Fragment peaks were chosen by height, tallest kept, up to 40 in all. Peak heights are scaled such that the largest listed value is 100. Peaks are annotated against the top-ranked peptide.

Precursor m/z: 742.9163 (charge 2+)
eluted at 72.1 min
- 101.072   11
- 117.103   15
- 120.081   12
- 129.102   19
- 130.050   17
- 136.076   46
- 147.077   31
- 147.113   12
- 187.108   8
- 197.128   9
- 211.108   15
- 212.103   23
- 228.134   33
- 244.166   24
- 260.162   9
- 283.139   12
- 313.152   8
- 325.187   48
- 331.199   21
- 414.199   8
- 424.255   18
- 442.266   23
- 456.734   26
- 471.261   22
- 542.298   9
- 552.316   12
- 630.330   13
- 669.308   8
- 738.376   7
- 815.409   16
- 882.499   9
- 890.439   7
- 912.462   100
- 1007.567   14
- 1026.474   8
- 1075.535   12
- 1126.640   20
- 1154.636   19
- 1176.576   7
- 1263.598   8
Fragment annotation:
147.113	y1 +K
331.199	y3 +PS
1007.567	b10
1154.636	b11 +F
129.102	y1-H2O
1126.640	a11
120.081	imm F
Ranked matches:
  ALVDRPALGNFPSK (prob. 60%)
Neutral mass: 1483.818 Da

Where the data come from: Protein cleavage by trypsin. Note that fragmentation was by HCD.